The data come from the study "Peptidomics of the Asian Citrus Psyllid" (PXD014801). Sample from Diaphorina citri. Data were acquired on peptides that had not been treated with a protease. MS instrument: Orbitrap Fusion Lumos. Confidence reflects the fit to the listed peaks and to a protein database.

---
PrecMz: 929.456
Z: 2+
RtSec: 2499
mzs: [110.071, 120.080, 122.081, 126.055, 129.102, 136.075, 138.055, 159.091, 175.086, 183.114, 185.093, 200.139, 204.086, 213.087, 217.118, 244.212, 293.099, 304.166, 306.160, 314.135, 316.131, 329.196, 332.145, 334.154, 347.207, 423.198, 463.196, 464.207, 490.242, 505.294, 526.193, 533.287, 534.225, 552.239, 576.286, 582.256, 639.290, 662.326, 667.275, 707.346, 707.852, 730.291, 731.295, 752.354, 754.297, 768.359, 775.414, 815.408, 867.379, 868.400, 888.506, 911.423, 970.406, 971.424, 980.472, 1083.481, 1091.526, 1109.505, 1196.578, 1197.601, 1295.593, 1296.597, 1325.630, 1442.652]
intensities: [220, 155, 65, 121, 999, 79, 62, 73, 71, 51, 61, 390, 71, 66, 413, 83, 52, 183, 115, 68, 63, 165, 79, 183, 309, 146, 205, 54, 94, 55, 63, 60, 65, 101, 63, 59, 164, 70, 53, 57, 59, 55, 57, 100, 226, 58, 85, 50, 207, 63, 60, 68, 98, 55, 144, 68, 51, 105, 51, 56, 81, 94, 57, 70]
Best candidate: AKFWEIISDEHGIDPT
Confidence: 99%
Alternatives: none in contention
Mods: none; Chemical formula: C85H124N20O27; Theoretical neutral mass: 1856.8945 Da; Share of listed intensity explained: 41%; Bonds covered: 10 of 15; Order not fixed by the main ion series: A1-K2, S8-D9, E10-G12, P15-T16
Fragment matches: immonium H = 110.071, immonium F = 120.080, immonium W = 159.091, b2-NH3 = 183.114, b2 = 200.139, y2 = 217.118, y3-H2O = 314.135, b3-H2O = 329.196, y3 = 332.145, b3 = 347.207, int. HGID = 423.198, int. FWE = 463.196, a4 = 505.294, b4 = 533.287, int. FWEI = 576.286, b5 = 662.326, b12^2+ = 707.346, b12^2+ 13C = 707.852, y7 = 768.359, b6 = 775.414, b7 = 888.506, y9 = 970.406, y10 = 1083.481, y11 = 1196.578, y12 = 1325.630